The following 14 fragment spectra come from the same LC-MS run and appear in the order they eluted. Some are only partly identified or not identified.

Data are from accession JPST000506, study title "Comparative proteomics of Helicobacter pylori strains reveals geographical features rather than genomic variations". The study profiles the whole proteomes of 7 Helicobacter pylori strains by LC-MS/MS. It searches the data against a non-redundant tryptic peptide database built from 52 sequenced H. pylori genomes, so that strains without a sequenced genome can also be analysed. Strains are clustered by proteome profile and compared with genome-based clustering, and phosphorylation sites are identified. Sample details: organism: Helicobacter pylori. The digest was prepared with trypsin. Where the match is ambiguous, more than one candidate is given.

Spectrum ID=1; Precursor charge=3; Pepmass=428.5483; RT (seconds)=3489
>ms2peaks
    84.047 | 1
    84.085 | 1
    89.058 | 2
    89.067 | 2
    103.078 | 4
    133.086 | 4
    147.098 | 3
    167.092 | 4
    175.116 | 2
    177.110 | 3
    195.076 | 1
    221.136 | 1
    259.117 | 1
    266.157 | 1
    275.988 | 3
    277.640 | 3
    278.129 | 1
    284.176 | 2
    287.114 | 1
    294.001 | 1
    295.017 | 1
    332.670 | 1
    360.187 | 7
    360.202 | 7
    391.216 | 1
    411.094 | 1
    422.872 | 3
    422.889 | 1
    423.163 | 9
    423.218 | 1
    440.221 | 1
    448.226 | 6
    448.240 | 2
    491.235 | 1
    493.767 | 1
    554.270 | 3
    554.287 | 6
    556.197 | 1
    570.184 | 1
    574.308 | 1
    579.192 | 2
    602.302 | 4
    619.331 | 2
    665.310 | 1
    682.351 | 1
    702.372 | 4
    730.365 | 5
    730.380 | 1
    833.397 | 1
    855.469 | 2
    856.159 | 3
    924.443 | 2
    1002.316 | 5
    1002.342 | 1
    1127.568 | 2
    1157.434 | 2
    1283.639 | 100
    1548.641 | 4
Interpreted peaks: 1283.64 is precursor, 360.20 is y3, 554.29 is y4, 448.23 is b4, 730.37 is b7, 702.37 is a7, 602.30 is b6, 422.87 is precursor-NH3^3+, 277.64 is y4^2+, 924.44 is b8, 175.12 is y1, 665.31 is y5-NH3, 682.35 is y5, 491.24 is b9^2+, 391.22 is b3, 574.31 is a6
What it could be: {"RAYGPGQH[+57.0215]GQR": "probable"}
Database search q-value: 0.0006 | Species: Helicobacter pylori

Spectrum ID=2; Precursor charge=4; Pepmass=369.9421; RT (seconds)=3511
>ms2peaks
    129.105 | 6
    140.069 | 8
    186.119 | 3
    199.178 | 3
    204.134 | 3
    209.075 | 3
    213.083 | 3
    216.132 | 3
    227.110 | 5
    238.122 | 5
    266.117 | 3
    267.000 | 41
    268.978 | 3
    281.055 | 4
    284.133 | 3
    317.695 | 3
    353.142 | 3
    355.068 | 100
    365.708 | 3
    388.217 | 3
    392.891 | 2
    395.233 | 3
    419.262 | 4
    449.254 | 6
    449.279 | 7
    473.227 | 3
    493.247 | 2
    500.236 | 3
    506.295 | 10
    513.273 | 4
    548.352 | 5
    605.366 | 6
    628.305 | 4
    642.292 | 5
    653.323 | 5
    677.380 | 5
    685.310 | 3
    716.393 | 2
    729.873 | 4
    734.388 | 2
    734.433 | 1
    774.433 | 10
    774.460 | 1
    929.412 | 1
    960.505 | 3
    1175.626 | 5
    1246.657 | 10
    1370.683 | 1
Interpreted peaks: 1246.66 is y11, 506.30 is y4, 605.37 is y5, 1175.63 is y10, 419.26 is y3, 628.31 is b6-H2O, 213.08 is b2-H2O, 960.51 is y8, 500.24 is b5-NH3, 716.39 is y6-H2O
What it could be: {"ETASKEPEVSSK[+57.0215]K": "unlikely", "ETASKE[+57.0215]PEVSSKK": "unlikely", "ETASKEPEVSSKK[+57.0215]": "unlikely", "ETASK[+57.0215]EPEVSSKK": "unlikely"}
The peaks do not settle the modification site.

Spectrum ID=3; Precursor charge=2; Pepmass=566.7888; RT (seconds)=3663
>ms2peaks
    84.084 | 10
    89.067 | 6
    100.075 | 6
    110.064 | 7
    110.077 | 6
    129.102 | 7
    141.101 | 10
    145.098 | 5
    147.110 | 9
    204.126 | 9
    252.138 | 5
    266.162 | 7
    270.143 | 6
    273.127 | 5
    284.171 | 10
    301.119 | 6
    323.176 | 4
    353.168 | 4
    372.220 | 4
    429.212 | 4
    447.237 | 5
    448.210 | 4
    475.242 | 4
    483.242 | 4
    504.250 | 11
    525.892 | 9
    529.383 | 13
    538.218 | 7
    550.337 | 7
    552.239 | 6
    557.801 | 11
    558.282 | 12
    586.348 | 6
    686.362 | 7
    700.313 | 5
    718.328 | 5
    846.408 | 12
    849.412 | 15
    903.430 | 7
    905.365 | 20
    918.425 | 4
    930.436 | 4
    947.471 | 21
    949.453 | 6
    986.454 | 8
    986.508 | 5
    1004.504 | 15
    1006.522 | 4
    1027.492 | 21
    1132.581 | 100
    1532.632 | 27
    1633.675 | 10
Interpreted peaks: 947.47 is y9, 849.41 is b8, 846.41 is y8, 558.28 is precursor-NH3^2+, 284.17 is y2, 147.11 is y1, 986.45 is b9, 129.10 is y1-H2O, 266.16 is y2-H2O, 270.14 is b2-NH3, 447.24 is y3, 930.44 is y9-NH3
What it could be: {"[+57.0215]-KTGGVGEYHK": "possible", "K[+57.0215]TGGVGEYHK": "unlikely"}
The peaks do not settle the modification site.

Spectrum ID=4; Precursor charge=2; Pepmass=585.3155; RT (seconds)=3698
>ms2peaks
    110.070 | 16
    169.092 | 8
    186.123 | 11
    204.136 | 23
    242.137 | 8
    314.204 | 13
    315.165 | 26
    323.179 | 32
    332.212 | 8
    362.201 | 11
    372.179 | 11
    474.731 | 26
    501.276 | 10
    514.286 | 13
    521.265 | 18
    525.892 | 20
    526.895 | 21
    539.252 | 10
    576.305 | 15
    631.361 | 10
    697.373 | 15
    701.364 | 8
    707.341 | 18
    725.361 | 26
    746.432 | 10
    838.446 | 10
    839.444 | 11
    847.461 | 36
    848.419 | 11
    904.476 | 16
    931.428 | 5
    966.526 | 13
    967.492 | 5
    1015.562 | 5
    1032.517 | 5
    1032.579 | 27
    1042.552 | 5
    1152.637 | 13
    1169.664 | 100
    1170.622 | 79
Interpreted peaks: 847.46 is y8, 323.18 is b2, 1032.58 is y9, 725.36 is b6, 315.17 is y3-NH3, 204.14 is y2, 707.34 is b6-H2O, 110.07 is immonium H, 576.31 is precursor-H2O^2+, 186.12 is y2-H2O, 839.44 is b7 iso1, 838.45 is b7, 539.25 is b4, 1015.56 is y9-NH3
What it could be: {"HK[+57.0215]TDSVIQGK": "possible", "H[+57.0215]KTDSVIQGK": "unlikely", "[+57.0215]-HKTDSVIQGK": "unlikely"}
The peaks do not settle the modification site.

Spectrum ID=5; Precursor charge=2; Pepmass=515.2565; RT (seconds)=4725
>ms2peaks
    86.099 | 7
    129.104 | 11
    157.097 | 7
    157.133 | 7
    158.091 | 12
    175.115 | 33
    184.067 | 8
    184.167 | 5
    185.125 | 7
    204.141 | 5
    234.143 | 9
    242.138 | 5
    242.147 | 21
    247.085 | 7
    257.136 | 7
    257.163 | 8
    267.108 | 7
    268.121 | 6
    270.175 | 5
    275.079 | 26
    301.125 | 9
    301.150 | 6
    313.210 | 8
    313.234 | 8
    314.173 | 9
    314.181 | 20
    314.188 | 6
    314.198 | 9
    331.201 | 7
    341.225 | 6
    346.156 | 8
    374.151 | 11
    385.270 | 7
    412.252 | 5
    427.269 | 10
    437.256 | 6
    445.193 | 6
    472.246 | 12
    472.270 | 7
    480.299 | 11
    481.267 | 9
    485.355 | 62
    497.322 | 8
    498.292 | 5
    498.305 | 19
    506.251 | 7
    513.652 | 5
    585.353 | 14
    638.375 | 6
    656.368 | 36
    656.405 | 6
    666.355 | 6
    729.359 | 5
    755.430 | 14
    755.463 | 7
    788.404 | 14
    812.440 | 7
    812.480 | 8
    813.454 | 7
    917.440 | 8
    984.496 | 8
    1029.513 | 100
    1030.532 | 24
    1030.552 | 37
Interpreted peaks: 1029.51 is precursor, 656.37 is y6, 275.08 is b2, 755.43 is y7, 472.25 is y4, 374.15 is b3, 234.14 is y2, 346.16 is a3, 247.09 is a2, 506.25 is precursor-H2O^2+, 445.19 is b4
What it could be: {"[+57.0215]-C[+57.0215]GVAITHSK": "possible"}

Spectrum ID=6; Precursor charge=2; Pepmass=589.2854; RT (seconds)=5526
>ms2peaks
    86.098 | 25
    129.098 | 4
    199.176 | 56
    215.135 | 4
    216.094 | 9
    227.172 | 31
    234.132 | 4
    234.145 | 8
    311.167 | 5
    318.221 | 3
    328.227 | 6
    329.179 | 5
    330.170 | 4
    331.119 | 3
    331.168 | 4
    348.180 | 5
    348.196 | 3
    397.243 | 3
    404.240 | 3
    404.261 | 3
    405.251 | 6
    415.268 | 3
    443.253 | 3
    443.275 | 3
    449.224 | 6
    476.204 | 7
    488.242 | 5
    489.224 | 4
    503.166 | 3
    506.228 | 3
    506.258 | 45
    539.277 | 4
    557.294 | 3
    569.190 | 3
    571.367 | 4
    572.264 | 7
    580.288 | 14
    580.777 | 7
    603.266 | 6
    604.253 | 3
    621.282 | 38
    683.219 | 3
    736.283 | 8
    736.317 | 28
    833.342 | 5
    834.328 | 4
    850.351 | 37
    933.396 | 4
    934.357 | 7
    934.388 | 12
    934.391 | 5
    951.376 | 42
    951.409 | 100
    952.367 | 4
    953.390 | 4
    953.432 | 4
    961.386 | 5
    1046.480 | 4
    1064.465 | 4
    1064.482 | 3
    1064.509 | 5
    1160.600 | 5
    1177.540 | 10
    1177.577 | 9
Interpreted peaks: 951.41 is y9, 506.26 is y5, 621.28 is y6, 850.35 is y8, 227.17 is b2, 736.32 is y7, 86.10 is immonium L/I, 580.29 is precursor-H2O^2+, 934.39 is y9-NH3, 1177.58 is precursor, 234.15 is y2, 580.78 is precursor-NH3^2+, 476.20 is y9^2+, 603.27 is y6-H2O, 328.23 is b3, 488.24 is y5-H2O, 833.34 is y8-NH3, 934.39 is y9-H2O iso1, 933.40 is y9-H2O, 1046.48 is y10-H2O, 489.22 is y5-NH3, 539.28 is b5-H2O, 557.29 is b5, 1064.48 is y10, 604.25 is y6-NH3
What it could be: {"LLTNDS[+27.9949]GTNSK": "probable"}
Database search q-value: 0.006

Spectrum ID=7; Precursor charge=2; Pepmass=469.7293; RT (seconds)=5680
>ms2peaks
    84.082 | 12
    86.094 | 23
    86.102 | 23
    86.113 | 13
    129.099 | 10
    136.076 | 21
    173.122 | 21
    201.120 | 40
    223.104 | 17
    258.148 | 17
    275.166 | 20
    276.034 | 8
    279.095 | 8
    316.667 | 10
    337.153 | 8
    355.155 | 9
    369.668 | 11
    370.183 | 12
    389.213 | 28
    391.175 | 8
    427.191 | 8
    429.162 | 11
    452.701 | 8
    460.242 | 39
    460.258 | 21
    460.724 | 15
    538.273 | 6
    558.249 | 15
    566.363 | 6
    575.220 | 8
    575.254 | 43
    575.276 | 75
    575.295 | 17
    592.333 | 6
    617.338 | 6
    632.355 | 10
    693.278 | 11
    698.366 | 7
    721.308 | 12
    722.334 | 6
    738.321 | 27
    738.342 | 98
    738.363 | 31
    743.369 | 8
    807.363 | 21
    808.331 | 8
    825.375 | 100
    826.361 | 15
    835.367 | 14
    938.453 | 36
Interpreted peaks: 825.38 is y7, 738.34 is y6, 575.28 is y5, 201.12 is b2, 938.45 is precursor, 389.21 is y3, 86.09 is immonium L/I, 460.26 is y4, 136.08 is immonium Y, 807.36 is y7-H2O, 275.17 is y2, 258.15 is y2-NH3, 460.72 is precursor-H2O^2+, 558.25 is y5-NH3, 84.08 is immonium K-NH3, 721.31 is y6-NH3, 369.67 is y6^2+, 279.10 is int YN[+0.9840], 808.33 is y7-NH3
What it could be: {"LSYN[+0.9840]ANQK": "probable", "LSYNAN[+0.9840]QK": "unlikely"}
The peaks do not settle the modification site.
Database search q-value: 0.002 | Species: Helicobacter pylori

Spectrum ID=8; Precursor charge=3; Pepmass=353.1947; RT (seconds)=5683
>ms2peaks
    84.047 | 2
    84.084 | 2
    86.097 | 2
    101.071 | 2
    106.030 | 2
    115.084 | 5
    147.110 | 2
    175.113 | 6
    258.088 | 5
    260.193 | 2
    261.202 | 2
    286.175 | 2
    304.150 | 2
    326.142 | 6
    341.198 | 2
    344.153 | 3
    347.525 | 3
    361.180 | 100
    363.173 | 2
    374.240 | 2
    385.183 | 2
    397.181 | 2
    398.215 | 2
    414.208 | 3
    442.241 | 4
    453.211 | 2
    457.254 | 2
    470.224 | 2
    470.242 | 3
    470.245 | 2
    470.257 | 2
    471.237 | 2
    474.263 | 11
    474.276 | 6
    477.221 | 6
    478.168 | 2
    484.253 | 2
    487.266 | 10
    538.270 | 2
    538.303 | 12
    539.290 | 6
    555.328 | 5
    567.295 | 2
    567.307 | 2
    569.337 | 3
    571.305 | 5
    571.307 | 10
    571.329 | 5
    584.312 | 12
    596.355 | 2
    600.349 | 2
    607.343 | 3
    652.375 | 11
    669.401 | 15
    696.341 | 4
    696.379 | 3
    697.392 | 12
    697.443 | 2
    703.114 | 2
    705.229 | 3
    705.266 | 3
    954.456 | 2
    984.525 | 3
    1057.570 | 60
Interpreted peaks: -
What it could be: unassigned

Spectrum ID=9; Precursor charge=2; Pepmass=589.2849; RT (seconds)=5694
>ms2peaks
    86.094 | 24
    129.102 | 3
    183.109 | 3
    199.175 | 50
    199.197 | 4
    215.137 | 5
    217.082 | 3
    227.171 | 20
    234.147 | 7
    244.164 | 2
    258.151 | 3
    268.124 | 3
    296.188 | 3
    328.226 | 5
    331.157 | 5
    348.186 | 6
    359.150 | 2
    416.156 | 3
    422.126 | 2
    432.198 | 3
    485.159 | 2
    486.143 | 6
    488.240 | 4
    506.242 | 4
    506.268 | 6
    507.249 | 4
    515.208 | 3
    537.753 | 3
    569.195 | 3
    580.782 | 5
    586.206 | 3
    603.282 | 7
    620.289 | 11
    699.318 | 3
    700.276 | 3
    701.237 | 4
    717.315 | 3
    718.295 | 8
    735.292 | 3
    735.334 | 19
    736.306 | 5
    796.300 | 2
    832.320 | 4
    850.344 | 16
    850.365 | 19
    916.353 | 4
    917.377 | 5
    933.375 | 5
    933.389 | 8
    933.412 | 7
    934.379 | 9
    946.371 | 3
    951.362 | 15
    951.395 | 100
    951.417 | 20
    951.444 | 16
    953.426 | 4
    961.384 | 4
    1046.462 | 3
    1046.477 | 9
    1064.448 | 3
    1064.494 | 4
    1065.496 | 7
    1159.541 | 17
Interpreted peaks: 951.40 is y9, 86.09 is immonium L/I, 227.17 is b2, 735.33 is y7, 850.34 is y8, 620.29 is y6, 934.38 is y9-NH3, 1046.48 is y10-H2O, 718.30 is y7-NH3, 933.39 is y9-H2O, 603.28 is y6-NH3, 234.15 is y2, 348.19 is y3, 328.23 is b3, 215.14 is int LT, 580.78 is precursor-NH3^2+, 331.16 is y3-NH3, 488.24 is y5-H2O, 1064.49 is y10, 217.08 is int TN[+0.9840], 717.32 is y7-H2O, 432.20 is y4-NH3, 129.10 is y1-H2O
What it could be: {"LLTN[+0.9840]DNGTNSK": "likely", "LLTNDN[+0.9840]GTNSK": "unlikely"}
The peaks do not settle the modification site.

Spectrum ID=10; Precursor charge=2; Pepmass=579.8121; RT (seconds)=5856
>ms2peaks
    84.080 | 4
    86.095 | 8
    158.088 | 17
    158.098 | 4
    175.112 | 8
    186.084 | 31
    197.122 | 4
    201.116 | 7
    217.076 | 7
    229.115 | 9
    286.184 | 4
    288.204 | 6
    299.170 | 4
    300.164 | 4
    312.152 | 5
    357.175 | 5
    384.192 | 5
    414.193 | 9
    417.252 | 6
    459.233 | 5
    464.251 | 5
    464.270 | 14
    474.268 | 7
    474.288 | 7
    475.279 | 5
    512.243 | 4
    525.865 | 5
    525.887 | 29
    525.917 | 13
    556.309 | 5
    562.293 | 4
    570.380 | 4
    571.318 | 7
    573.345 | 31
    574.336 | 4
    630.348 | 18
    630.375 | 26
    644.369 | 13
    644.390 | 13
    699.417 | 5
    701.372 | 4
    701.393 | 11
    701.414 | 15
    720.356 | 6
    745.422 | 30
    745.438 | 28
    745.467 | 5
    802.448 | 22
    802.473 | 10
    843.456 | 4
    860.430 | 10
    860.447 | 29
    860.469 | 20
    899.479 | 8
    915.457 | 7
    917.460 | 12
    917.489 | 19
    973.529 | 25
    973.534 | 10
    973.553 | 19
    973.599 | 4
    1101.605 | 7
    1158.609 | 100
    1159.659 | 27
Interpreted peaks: 1158.61 is precursor, 573.35 is y5, 186.08 is b2, 745.44 is y7, 860.47 is y8, 644.39 is y6, 973.53 is y9, 414.19 is b4, 86.10 is immonium L/I, 417.25 is y3, 556.31 is y5-NH3, 286.18 is y2-NH3, 299.17 is b3, 84.08 is immonium K-NH3
What it could be: {"[+57.0215]-GALDTAGVNKR": "likely"}

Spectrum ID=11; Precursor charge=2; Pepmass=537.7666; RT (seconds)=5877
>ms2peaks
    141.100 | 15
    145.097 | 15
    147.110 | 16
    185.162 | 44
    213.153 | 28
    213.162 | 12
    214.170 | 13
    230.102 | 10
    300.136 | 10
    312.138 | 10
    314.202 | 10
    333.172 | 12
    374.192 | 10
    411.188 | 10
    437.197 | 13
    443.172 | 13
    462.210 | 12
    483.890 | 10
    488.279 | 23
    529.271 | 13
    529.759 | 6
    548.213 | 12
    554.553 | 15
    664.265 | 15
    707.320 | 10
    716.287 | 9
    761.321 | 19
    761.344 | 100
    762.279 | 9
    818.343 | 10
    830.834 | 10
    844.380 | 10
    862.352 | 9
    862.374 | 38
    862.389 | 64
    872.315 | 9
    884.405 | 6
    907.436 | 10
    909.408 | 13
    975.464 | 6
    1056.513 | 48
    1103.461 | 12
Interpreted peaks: 185.16 is a2, 862.37 is y7, 761.32 is y6, 147.11 is y1, 664.27 is y5, 213.16 is b2, 333.17 is y2, 462.21 is y3, 314.20 is b3, 844.38 is y7-H2O, 975.46 is y8
What it could be: {"VLTPSDEE[+57.0215]K": "likely"}

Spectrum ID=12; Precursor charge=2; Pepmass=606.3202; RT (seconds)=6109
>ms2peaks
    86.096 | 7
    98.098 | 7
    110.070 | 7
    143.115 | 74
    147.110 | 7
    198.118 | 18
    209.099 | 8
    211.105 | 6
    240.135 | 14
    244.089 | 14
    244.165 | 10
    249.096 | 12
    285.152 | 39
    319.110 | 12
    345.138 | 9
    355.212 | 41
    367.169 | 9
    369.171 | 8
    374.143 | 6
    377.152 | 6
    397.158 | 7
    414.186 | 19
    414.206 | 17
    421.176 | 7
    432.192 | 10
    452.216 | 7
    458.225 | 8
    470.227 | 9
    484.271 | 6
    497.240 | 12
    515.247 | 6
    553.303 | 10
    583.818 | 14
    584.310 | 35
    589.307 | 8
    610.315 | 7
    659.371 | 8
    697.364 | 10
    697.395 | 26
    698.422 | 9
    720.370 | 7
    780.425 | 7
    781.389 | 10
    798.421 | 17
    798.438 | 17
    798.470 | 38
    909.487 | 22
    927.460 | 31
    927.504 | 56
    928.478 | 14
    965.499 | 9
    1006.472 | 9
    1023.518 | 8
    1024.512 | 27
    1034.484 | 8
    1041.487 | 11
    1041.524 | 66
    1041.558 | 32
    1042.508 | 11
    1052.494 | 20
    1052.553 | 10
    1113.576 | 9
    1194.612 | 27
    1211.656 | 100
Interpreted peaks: 143.12 is a1, 1041.52 is y9, 927.50 is y8, 355.21 is y3, 285.15 is b2, 584.31 is y5, 1024.51 is y9-NH3, 697.40 is y6, 909.49 is y8-H2O, 798.44 is y7, 414.21 is b3, 244.09 is int NE, 497.24 is b4-H2O, 345.14 is int NET, 367.17 is int TQH, 1023.52 is y9-H2O, 110.07 is immonium H, 610.32 is b5-H2O, 147.11 is y1, 780.43 is y7-H2O, 86.10 is immonium L/I, 515.25 is b4
What it could be: {"[+57.0215]-LNETLTQHAK": "probable"}
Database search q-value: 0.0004

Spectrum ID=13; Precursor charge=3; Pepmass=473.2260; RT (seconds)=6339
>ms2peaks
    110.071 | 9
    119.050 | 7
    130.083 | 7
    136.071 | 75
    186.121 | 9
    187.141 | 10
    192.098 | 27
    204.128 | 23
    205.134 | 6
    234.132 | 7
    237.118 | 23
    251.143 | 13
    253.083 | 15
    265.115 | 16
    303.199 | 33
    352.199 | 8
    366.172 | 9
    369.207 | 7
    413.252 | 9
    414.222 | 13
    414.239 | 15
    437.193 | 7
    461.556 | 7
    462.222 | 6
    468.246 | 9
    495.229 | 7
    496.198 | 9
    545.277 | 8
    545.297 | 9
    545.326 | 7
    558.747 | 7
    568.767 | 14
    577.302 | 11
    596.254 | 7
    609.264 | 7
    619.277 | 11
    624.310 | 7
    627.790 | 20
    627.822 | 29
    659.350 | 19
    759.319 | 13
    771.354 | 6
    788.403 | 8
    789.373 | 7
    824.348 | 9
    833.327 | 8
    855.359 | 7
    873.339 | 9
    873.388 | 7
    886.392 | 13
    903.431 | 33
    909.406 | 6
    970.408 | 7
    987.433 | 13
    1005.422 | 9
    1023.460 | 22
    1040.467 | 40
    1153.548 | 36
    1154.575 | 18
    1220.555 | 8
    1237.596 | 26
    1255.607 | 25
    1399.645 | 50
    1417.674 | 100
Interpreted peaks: -
What it could be: none found

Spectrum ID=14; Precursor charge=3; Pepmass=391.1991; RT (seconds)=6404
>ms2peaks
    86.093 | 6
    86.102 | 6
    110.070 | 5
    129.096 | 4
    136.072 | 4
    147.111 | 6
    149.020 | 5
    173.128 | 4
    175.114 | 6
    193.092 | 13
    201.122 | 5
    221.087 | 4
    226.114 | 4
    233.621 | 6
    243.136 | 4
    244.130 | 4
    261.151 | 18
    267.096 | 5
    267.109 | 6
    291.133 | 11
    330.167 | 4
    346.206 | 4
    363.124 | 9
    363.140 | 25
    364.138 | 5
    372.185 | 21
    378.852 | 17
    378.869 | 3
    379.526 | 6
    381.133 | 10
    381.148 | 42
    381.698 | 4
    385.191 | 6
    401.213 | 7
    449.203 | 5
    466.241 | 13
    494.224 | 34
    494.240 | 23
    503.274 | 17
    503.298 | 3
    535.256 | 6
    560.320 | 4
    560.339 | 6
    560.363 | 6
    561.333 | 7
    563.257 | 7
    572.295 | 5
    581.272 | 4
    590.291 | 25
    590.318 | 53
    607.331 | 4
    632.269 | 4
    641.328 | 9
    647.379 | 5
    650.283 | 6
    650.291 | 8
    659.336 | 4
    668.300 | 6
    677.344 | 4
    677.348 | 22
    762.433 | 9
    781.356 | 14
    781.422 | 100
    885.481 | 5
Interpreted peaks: 590.32 is y5, 381.15 is b3, 363.14 is b3-H2O, 494.24 is b4, 677.35 is y6, 372.19 is y3-H2O, 261.15 is y2, 503.27 is y4, 466.24 is a4, 291.13 is b5^2+, 650.29 is b6-H2O, 563.26 is b5-H2O, 147.11 is y1, 385.19 is precursor-NH3^3+, 267.11 is b2, 668.30 is b6, 572.30 is y5-H2O, 201.12 is int IS, 110.07 is immonium H, 330.17 is y6-H2O^2+, 244.13 is y2-NH3, 173.13 is int IS-CO, 581.27 is b5, 659.34 is y6-H2O, 243.14 is y4-H2O^2+
What it could be: {"HENISSLENK at M+1": "probable"}
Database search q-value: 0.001